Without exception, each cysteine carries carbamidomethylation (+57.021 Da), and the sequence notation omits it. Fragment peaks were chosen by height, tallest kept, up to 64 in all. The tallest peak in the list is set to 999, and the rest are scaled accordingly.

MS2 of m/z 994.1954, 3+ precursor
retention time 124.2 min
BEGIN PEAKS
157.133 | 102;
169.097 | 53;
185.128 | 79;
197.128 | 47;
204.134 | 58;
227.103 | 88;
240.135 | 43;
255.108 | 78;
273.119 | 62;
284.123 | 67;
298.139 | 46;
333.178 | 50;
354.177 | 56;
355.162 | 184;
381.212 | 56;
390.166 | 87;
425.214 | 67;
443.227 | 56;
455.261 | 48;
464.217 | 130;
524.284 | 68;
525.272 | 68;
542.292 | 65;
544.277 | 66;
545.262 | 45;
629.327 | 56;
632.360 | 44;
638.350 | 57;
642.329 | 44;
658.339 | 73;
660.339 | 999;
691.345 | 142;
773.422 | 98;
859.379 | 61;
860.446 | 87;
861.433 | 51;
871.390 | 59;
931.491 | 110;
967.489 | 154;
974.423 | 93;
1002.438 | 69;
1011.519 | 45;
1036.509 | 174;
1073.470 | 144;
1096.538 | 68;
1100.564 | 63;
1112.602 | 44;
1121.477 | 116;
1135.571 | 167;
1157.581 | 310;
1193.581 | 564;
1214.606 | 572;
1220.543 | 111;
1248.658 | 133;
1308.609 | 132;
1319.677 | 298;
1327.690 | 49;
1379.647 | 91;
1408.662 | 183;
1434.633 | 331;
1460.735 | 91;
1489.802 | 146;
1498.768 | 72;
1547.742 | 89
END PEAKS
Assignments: 204.134 y2, 333.178 y3, 464.217 y4, 660.339 y6, 773.422 y7, 860.446 y8, 931.491 y9, 1157.581 y11, 1214.606 y12, 1327.690 y13, 1498.768 y15, 273.119 b3, 443.227 b5, 542.292 b6, 1100.564 b12, 642.329 y6-H2O, 255.108 b3-H2O, 354.177 b4-H2O, 355.162 b4-NH3, 425.214 b5-H2O, 524.284 b6-H2O, 525.272 b6-NH3, 638.350 b7-NH3, 1011.519 b11-H2O, 197.128 int. PV, 227.103 int. PE, 284.123 int. GPE, 298.139 int. PEA
Candidate sequences: {"GNTVAVITDGTAVLGLGNIGPEASIPVMEGK": "99%"}
Mods: none | Molecular formula: C129H218N34O44S | Calculated mass: 2979.5587 Da | Precursor mass error: +1.9 ppm | Explained intensity: 46% | Backbone bonds with an ion: 15 of 30 | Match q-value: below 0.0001 | Measured neutral mass: 2979.564 Da | Order not shown by the fragments: G1-T3, V4-A5, I7-A12, V13-L16, G17-N18, P21-E22, P26-V27, G30-K31

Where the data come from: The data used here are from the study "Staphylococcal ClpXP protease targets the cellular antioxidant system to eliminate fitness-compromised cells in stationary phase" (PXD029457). Origin (species): Staphylococcus aureus. Proteolysis: trypsin. The experiment used Orbitrap Fusion Lumos as its mass spectrometer.